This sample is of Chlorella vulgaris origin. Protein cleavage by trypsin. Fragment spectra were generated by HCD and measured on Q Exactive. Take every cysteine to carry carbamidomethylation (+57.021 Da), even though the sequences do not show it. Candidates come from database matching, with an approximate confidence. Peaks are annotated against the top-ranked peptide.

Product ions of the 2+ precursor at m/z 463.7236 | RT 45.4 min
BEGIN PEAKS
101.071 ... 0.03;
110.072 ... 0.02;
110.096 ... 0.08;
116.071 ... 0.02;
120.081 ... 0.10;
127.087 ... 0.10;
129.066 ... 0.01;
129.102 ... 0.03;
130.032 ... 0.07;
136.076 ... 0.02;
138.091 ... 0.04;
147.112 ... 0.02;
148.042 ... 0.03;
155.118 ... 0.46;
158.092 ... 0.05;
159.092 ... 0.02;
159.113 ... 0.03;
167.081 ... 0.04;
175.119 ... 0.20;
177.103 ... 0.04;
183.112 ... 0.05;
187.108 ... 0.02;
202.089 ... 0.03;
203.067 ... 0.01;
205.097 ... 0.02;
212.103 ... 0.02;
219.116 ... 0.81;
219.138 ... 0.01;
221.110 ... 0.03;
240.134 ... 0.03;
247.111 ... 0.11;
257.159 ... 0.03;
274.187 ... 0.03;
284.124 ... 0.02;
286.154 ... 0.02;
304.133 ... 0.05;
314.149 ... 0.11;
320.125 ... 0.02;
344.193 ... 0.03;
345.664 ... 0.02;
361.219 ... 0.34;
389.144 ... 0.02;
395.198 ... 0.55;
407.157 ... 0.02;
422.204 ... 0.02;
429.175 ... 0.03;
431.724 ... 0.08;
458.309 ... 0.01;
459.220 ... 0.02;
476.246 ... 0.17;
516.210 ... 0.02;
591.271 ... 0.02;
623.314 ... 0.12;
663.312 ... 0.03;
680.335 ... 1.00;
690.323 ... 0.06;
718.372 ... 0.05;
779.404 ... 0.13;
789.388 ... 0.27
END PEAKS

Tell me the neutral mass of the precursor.
From (m/z − 1.00728) × 2 we get 925.433 Da.

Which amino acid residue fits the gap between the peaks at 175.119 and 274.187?
The gap equals 99.068 and corresponds to valine (V), which has a residue mass of 99.068.

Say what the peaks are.
175.119 [y1 +R], 274.187 [y2 +V], 361.219 [y3 +S], 476.246 [y4 +D], 623.314 [y5 +F], 680.335 [y6 +G], 779.404 [y7 +V], 247.111 [b2 +M(+15.99)V], 304.133 [b3 +G], 158.092 [y1-NH3], 257.159 [y2-NH3], 344.193 [y3-NH3], 459.220 [y4-NH3], 663.312 [y6-NH3], 183.112 [b2-CH4SO], 240.134 [b3-CH4SO], 219.116 [a2], 431.724 [parent-CH4SO^2], 159.113 [SV-CO internal], 177.103 [GF-CO internal], 187.108 [SV internal], 203.067 [DS internal], 205.097 [GF internal], 320.125 [GFD internal], 407.157 [GFDS internal], 120.081 [immonium F]

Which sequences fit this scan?
M(+15.99)VGFDSVR [high]

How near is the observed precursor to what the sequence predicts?
We calculate m/z 463.7237, so the error is -0.1 ppm.

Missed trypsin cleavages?
None present.

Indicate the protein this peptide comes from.
Ribulose bisphosphate carboxylase small subunit, chloroplastic (RBCS, A0A9D4TMP7), residues 147 to 154.